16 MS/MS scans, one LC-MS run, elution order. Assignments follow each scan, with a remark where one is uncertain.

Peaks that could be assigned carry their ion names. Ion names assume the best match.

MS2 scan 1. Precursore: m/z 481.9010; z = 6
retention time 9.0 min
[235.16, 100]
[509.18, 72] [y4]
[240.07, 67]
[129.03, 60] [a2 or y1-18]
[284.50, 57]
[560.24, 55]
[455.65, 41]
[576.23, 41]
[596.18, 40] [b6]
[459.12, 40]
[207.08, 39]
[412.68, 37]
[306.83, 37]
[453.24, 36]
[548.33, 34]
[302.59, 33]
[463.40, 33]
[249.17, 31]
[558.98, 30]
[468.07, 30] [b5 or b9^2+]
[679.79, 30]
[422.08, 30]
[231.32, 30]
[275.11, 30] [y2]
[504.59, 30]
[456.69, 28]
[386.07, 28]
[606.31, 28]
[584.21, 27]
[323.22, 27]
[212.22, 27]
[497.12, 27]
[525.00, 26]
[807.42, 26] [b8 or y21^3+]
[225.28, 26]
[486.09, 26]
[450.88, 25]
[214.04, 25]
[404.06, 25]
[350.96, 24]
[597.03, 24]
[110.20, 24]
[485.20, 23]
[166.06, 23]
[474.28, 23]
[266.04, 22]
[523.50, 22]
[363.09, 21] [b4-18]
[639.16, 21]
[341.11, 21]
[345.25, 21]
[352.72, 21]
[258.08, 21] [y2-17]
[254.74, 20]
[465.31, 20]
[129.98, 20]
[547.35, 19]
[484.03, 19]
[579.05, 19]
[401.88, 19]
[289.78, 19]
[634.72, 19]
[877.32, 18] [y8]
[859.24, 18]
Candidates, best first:
1) VGSHSQPNQQQQLPHQQSSSGHPHQK - probable
Molecular formula: C119H184N44O41 | Bonds covered: 4 of 25 | Organism: Drosophila melanogaster | Measured neutral mass: 2885.362 Da

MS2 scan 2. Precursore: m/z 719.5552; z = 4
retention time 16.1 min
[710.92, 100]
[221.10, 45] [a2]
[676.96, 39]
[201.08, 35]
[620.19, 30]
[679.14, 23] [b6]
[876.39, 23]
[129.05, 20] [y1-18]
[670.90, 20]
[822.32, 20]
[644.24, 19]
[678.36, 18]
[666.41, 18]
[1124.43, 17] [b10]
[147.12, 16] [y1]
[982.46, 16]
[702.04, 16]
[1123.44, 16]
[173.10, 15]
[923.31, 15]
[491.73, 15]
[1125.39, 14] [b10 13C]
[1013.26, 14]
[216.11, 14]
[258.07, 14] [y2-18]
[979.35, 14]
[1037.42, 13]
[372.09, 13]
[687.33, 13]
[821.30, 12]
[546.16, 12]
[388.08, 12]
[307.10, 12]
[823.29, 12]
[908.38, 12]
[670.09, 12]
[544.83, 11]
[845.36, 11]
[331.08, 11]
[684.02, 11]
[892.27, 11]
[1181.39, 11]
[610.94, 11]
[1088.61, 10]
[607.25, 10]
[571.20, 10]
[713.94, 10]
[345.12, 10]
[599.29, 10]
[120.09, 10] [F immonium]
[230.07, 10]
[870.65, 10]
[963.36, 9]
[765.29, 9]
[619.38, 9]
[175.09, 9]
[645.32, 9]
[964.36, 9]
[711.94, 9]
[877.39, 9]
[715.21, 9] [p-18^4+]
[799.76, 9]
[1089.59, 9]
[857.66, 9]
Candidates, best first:
1) TFDNSNTNTEDKTHNYNDMDELEK - favoured
Measured neutral mass: 2874.192 Da

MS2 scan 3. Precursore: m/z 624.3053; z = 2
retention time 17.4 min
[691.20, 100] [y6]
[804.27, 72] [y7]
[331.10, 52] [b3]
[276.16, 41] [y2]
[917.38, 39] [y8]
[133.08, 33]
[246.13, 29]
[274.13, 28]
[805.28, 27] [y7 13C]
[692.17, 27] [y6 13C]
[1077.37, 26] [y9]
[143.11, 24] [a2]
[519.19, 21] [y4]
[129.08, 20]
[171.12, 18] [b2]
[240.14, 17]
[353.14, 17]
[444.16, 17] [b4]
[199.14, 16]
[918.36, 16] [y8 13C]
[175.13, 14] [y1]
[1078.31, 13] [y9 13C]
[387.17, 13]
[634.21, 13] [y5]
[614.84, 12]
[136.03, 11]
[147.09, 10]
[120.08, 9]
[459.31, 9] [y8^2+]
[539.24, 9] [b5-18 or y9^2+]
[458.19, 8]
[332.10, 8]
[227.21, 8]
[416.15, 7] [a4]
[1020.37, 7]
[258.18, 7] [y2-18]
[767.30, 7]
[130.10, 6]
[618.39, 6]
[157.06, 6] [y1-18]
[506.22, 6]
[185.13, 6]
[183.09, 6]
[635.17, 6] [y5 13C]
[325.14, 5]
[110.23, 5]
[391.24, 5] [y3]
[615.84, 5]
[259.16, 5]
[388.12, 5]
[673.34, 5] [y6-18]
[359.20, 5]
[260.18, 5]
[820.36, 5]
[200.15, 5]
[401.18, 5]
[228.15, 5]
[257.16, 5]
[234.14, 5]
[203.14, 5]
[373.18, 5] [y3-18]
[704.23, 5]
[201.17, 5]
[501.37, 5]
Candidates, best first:
1) AVC[+57.0215]LIGDQDTR - secure
Molecular formula: C50H86N16O19S | Bonds covered: 9 of 10 | Organism: Drosophila melanogaster | Measured neutral mass: 1246.596 Da

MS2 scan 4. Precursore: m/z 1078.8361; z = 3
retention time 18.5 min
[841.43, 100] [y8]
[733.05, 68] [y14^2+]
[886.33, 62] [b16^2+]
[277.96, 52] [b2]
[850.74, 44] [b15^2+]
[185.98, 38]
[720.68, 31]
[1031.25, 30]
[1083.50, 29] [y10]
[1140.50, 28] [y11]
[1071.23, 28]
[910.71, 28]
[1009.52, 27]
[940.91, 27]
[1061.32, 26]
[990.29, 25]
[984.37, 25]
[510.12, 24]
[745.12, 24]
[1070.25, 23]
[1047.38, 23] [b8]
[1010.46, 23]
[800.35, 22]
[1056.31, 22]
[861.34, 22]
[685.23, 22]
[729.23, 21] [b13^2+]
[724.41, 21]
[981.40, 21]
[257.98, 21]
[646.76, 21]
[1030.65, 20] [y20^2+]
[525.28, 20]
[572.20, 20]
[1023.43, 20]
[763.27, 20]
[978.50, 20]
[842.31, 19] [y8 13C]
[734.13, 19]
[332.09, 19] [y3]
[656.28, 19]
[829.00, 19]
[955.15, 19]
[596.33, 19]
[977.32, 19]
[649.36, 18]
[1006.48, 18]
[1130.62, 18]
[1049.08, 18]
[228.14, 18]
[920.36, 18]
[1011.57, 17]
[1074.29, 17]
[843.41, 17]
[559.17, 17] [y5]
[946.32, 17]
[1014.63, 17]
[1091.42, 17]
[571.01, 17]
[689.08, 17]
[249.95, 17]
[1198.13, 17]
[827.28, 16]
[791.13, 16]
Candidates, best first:
1) NYMMNQQHGAPNAQNAPNLGQNPGQNLGQK - probable
Molecular formula: C133H208N46O45S2 | Bonds covered: 11 of 29 | Organism: Drosophila melanogaster | Measured neutral mass: 3233.486 Da

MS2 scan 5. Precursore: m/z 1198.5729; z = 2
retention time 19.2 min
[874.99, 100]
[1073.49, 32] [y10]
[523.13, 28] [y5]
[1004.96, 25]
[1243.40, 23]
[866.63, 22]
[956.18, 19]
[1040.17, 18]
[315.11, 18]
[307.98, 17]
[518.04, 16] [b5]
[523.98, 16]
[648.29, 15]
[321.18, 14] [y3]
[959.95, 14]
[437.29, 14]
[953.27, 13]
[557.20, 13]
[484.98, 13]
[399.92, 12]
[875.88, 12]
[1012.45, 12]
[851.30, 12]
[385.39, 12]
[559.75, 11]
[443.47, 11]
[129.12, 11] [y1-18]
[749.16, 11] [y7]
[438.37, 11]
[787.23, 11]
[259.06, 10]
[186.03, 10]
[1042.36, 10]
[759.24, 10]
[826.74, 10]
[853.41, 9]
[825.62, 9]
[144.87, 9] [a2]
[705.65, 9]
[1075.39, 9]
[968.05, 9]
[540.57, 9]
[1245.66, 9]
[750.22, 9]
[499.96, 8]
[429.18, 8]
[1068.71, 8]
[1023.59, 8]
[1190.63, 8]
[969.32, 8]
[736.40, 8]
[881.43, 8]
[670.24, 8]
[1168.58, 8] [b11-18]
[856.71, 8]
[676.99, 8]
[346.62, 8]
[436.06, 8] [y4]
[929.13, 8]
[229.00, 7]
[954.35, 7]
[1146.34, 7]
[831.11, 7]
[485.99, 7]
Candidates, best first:
1) ATEESMPPNQTHPNLLISDSSK - probable
Molecular formula: C100H162N28O38S | Bonds covered: 6 of 21 | Organism: Drosophila melanogaster | Measured neutral mass: 2395.131 Da

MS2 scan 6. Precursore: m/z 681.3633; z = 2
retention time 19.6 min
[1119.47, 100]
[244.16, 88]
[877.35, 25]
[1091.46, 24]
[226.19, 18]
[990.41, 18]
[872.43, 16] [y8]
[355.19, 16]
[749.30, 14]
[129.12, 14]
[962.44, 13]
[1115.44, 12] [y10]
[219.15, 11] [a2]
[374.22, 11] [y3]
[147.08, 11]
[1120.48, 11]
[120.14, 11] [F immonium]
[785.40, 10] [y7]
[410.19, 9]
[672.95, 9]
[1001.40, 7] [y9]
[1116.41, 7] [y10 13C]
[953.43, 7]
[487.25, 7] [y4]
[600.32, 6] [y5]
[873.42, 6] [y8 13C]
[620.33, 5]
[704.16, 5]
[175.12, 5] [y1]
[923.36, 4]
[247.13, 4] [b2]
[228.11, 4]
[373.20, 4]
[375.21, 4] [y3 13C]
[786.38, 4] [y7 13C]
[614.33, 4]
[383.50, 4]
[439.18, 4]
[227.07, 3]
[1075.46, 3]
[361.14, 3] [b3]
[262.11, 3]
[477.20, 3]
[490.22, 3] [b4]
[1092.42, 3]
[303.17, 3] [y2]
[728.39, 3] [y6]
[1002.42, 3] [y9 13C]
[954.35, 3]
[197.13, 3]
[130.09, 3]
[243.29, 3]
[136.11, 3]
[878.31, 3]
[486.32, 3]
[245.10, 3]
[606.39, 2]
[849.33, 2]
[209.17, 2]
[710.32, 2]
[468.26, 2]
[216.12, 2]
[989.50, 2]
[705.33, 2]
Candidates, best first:
1) VFNESGQLLAQR - secure
Molecular formula: C59H96N18O19 | Bonds covered: 10 of 11 | Organism: Drosophila melanogaster | Measured neutral mass: 1360.712 Da

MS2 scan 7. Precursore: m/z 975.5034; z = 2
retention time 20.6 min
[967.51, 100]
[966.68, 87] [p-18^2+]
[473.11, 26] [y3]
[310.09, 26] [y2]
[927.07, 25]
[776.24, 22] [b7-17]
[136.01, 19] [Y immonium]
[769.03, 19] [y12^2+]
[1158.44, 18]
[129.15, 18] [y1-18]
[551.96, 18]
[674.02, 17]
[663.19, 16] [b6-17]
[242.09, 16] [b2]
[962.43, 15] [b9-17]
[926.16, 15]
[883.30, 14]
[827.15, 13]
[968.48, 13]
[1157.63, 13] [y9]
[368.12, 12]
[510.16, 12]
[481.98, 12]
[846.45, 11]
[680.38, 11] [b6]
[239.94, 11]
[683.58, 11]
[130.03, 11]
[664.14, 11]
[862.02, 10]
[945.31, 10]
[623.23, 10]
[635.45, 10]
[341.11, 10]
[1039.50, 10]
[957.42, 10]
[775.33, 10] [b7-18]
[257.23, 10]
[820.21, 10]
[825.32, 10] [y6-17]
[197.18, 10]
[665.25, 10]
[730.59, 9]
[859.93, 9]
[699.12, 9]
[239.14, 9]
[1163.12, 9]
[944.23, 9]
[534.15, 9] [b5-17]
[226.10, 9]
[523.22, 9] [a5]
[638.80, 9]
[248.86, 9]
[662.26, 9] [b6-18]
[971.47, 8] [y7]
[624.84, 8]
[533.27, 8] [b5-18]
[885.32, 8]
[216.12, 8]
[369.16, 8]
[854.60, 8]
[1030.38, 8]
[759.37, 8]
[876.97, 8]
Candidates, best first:
1) QLATHELSVEQQLYYK - probable
Molecular formula: C88H136N22O28 | Bonds covered: 7 of 15 | Organism: Drosophila melanogaster | Measured neutral mass: 1948.992 Da

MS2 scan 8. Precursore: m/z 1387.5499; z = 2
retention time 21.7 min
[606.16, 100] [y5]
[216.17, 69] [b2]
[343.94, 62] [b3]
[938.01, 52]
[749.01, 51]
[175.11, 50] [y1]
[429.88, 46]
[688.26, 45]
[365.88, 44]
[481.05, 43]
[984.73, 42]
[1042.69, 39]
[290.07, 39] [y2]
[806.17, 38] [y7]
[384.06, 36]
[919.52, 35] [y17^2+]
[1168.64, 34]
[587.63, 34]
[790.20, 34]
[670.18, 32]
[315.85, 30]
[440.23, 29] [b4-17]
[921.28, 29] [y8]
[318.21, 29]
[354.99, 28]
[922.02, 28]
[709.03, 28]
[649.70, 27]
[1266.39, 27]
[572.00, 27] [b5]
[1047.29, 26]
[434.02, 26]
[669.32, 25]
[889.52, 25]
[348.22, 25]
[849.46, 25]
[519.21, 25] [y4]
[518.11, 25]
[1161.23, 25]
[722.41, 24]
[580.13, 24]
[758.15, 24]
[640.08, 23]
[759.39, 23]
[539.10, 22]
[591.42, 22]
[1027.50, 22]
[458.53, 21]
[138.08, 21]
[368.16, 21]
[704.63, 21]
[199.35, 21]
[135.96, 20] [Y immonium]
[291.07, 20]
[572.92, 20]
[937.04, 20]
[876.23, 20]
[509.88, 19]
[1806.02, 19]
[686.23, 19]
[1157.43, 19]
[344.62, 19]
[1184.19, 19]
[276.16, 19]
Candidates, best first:
1) SQQLDSYDPDMAGTNDDDSISNDDR - probable
Molecular formula: C108H164N32O52S | Bonds covered: 10 of 24 | Organism: Drosophila melanogaster | Measured neutral mass: 2773.085 Da

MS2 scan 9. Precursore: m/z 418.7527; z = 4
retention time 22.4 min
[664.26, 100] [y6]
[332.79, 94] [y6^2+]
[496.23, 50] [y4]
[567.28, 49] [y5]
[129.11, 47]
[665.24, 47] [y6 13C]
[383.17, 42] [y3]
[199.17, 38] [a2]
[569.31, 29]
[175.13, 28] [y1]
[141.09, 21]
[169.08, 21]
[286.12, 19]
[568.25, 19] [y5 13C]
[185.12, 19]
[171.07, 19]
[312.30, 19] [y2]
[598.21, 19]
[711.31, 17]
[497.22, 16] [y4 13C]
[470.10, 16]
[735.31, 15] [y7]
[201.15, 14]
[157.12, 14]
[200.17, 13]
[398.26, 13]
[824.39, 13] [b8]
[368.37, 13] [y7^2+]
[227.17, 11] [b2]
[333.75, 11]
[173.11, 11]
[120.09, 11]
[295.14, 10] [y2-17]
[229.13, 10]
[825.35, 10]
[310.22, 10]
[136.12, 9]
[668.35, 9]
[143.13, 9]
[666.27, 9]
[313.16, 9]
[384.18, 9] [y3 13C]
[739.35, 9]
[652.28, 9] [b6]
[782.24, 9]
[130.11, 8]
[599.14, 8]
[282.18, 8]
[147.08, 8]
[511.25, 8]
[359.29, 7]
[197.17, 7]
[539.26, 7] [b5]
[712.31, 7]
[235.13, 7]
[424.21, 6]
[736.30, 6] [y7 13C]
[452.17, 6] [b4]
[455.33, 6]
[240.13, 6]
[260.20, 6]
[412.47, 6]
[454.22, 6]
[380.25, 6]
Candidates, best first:
1) LIKPSIGDLAPALAHR - secure
Molecular formula: C76H130N22O20 | Bonds covered: 12 of 15 | Measured neutral mass: 1670.982 Da

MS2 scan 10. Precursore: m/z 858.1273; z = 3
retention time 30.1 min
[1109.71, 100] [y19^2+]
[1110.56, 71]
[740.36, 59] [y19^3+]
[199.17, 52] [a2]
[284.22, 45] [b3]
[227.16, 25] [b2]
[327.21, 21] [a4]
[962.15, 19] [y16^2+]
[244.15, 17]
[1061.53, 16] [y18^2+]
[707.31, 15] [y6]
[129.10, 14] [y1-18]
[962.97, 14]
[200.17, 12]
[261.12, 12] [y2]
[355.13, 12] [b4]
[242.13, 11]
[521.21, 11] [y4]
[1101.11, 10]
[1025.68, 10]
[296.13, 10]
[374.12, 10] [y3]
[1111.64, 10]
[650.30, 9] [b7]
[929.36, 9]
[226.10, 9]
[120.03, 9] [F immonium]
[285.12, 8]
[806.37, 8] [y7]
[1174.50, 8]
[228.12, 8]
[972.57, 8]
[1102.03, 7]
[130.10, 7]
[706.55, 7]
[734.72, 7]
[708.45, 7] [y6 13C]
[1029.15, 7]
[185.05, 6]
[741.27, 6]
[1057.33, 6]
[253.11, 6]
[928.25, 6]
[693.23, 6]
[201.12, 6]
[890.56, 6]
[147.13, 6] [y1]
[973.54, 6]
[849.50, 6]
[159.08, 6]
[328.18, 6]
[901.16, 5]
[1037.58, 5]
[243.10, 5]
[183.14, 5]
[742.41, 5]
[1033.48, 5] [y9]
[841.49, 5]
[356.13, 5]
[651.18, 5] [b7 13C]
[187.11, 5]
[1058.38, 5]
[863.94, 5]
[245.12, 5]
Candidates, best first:
1) LIGAPPTPYQEDEKNIVSVFINK - secure
Molecular formula: C118H186N28O36 | Bonds covered: 12 of 22 | Organism: Drosophila melanogaster | Measured neutral mass: 2571.360 Da

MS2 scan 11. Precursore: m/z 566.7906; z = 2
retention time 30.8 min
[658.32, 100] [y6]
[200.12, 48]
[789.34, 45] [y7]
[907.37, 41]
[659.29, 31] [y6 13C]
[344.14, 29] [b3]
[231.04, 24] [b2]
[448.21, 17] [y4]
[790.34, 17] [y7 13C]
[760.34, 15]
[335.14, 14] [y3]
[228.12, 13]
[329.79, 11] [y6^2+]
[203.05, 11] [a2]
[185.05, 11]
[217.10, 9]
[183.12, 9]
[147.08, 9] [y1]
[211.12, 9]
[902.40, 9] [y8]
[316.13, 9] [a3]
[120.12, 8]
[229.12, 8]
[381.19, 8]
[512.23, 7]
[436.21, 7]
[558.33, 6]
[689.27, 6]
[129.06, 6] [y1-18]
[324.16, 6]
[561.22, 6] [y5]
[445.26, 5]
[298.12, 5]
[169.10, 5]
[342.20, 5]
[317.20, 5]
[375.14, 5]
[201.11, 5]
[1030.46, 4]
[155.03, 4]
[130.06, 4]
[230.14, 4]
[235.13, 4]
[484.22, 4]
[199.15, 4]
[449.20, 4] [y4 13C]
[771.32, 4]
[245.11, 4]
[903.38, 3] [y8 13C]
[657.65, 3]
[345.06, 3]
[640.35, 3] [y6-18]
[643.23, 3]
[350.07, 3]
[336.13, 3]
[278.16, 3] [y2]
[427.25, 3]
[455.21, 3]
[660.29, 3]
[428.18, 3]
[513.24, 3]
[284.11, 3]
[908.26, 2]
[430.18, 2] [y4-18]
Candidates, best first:
1) DDIMPLLGMK - secure
Molecular formula: C49H85N11O15S2 | Bonds covered: 8 of 9 | Organism: Drosophila melanogaster | Measured neutral mass: 1131.567 Da

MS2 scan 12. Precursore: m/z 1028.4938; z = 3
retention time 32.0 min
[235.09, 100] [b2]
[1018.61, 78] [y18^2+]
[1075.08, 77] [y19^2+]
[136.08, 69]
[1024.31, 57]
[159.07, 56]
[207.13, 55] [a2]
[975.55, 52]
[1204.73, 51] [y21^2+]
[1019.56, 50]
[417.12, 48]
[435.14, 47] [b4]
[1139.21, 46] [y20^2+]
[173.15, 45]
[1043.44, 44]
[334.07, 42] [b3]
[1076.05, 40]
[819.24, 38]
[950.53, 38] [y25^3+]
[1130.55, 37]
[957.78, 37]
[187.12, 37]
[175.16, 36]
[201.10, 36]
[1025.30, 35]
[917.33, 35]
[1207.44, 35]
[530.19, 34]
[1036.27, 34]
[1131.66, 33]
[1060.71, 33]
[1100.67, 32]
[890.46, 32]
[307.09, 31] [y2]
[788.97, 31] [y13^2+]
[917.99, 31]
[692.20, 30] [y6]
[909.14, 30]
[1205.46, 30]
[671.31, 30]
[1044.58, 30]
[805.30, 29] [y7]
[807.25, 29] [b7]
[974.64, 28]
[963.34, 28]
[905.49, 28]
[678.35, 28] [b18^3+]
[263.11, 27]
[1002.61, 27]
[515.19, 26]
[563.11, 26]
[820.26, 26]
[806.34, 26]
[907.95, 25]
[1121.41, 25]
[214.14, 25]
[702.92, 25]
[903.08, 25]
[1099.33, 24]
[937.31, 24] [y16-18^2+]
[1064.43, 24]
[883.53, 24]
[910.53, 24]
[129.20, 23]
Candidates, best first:
1) SFVTLQMQISGLSDKEMHDMLSQAVC[+57.0215]K - probable
Molecular formula: C130H215N35O43S4 | Bonds covered: 12 of 26 | Organism: Drosophila melanogaster | Measured neutral mass: 3082.460 Da

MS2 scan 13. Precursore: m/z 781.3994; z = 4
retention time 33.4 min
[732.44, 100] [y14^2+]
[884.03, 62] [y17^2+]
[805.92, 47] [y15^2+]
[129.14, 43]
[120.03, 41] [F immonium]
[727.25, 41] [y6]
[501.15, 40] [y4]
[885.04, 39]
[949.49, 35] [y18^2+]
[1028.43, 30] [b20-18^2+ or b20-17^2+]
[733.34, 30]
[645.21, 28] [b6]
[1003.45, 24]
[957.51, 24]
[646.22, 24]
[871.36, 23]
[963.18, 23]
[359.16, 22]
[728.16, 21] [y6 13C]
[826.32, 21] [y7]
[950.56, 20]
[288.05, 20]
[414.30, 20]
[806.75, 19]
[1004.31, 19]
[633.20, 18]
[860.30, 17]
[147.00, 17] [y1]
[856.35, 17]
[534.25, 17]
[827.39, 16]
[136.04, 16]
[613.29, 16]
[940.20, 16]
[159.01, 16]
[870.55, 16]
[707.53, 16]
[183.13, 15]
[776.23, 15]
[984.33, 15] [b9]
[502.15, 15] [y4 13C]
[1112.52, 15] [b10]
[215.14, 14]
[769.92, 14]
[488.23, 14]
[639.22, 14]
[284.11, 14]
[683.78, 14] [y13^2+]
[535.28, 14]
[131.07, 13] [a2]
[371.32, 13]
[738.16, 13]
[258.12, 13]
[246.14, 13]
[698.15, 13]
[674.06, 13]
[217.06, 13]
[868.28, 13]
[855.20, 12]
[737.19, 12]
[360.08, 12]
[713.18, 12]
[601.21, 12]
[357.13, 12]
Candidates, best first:
1) GTKPFNPLEQLMGVFPAASSSHVPEPWAK - secure
Molecular formula: C144H216N36O40S | Bonds covered: 12 of 28 | Organism: Drosophila melanogaster | Measured neutral mass: 3121.568 Da

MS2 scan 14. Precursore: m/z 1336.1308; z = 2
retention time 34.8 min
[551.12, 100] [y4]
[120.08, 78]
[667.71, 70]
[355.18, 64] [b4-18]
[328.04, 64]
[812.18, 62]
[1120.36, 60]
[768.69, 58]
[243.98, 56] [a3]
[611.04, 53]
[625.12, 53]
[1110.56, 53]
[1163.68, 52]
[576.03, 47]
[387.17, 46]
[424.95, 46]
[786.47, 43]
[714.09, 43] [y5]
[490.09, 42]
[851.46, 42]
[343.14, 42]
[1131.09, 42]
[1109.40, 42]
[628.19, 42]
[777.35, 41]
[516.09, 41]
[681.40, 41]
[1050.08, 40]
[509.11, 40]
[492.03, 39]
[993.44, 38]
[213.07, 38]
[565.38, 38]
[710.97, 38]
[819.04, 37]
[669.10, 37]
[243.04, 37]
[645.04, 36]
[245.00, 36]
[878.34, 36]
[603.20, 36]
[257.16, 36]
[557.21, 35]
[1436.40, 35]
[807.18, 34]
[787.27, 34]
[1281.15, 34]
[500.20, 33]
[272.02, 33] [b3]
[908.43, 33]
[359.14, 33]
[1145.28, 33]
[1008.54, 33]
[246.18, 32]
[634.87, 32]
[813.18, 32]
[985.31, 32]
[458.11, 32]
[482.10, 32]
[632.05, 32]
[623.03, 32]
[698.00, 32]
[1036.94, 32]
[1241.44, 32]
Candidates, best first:
1) VTATM[+15.9949]LDAGITDLIISDNPYDC[+57.0215]TR - uncertain
Measured neutral mass: 2670.247 Da

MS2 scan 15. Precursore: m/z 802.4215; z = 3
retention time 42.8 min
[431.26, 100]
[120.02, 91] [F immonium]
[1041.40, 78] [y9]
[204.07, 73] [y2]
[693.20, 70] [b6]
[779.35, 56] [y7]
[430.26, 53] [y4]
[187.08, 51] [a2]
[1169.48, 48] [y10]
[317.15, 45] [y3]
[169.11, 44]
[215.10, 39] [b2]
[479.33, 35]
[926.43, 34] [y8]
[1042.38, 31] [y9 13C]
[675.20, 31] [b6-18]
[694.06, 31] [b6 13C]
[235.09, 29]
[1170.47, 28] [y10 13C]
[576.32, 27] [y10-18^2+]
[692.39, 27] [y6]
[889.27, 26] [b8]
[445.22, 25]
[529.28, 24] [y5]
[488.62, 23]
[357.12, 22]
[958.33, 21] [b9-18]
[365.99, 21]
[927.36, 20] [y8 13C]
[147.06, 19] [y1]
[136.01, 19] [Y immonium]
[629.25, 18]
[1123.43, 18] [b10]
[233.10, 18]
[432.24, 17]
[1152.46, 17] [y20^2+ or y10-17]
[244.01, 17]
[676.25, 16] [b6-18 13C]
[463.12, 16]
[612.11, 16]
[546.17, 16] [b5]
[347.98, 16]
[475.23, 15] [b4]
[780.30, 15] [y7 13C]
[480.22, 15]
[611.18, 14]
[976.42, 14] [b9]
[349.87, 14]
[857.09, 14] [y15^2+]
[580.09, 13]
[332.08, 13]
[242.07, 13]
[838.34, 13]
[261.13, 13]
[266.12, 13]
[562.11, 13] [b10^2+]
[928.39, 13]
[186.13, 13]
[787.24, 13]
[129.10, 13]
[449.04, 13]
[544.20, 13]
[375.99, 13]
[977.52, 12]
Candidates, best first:
1) TLIM[+15.9949]AM[+15.9949]PVSFLQDFSYVLLGK - secure
Molecular formula: C112H177N23O31S2 | Bonds covered: 17 of 20 | Organism: Drosophila melanogaster | Measured neutral mass: 2404.243 Da

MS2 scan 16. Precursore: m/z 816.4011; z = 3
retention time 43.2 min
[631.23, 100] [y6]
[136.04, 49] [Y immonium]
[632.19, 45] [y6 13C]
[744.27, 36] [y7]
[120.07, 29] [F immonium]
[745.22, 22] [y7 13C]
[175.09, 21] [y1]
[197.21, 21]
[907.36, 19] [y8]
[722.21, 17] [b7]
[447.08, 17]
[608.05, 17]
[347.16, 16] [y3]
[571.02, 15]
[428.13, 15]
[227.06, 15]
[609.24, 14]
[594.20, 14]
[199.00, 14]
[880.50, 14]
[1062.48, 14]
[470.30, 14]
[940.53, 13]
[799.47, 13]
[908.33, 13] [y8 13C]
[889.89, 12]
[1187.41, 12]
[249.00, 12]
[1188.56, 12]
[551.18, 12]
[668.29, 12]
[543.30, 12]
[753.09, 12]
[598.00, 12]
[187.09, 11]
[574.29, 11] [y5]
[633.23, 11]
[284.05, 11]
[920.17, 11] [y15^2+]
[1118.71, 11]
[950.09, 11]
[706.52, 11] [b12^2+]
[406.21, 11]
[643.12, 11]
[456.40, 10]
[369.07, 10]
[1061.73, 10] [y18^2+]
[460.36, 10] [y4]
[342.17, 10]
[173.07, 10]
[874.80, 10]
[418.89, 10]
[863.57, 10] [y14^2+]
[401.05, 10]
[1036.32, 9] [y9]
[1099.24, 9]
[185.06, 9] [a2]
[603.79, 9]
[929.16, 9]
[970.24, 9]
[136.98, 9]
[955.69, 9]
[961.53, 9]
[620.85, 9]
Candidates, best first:
1) [-17.0265]-QTLPEGIEHEFFEYLGNLTAR - secure
Molecular formula: C112H163N27O35 | Bonds covered: 11 of 20 | Organism: Drosophila melanogaster | Measured neutral mass: 2446.181 Da

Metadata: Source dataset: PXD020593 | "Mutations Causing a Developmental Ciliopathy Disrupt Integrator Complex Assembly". The study covers Drosophila melanogaster and Homo sapiens. Conditions of this sample: strain: S2. Enzyme used for proteolysis: trypsin. MS used: Orbitrap Fusion. Low-resolution MS/MS; allow 0.5 m/z on fragment masses.